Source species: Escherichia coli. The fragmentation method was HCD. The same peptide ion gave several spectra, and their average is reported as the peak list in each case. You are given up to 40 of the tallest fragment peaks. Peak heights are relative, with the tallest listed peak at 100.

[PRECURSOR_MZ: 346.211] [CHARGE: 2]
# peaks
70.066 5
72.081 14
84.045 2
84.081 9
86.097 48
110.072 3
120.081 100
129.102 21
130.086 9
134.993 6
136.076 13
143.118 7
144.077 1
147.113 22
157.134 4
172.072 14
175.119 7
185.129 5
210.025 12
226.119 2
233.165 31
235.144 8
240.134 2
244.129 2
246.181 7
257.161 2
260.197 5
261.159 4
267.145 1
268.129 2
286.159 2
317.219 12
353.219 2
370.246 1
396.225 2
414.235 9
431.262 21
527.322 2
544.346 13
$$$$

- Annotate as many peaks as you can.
  84.081 → Imm-K-NH3
86.097 → Imm-L/I
120.081 → Imm-F
129.102 → y1-H2O
130.086 → y1-NH3
147.113 → y1
172.072 → int GGG
233.165 → a2
260.197 → y2
261.159 → b2
317.219 → y3
414.235 → y5-NH3
431.262 → y5
527.322 → y6-NH3
544.346 → y6

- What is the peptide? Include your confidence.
  1) FIGGGLK | 0.99

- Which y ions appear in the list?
  y1, y2, y3, y5 and y6.

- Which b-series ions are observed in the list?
  b2.

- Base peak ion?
  m/z 120.081 is due to Imm-F, that is, the immonium ion of phenylalanine.

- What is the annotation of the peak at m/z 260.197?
  m/z 260.197 corresponds to y2, i.e. the last 2 residues (LK), charge 1+.